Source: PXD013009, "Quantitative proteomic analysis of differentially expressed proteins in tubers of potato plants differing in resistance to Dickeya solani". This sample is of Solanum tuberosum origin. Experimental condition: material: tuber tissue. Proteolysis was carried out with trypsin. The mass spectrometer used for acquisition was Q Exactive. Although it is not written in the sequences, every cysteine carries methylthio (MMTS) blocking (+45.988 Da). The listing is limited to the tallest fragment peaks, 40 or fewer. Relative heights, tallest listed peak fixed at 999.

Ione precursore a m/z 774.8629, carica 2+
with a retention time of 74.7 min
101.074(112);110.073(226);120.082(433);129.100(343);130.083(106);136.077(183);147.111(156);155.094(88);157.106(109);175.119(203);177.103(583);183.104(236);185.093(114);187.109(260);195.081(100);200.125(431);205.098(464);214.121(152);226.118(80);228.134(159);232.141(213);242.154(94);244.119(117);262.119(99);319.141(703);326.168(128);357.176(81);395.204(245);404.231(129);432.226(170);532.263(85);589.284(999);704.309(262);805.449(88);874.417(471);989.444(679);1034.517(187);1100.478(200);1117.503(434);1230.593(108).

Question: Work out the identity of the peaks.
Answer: y1 +R (175.119), y2 +G (232.141), y3 +Y (395.204), y4 +H (532.263), y5 +G (589.284), y6 +D (704.309), y8 +VA (874.417), y9 +D (989.444), y10 +Q (1117.503), y11 +L (1230.593), b2 +GF (205.098), b3 +N (319.141), b4 +L (432.226), y10-NH3 (1100.478), a2 (177.103), a4 (404.231), int. NL (228.134), int. FN (262.119), int. LQD (357.176), imm(H) (110.073), imm(F) (120.082), imm(Y) (136.077)

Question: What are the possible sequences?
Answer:
1. GFNLQDVADGHYGR 0.99

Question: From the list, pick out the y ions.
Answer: y1, y2, y3, y4, y5, y6, y8, y9, y10 and y11.

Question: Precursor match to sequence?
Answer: The deviation from the calculated m/z of 774.8631 is -0.3 ppm.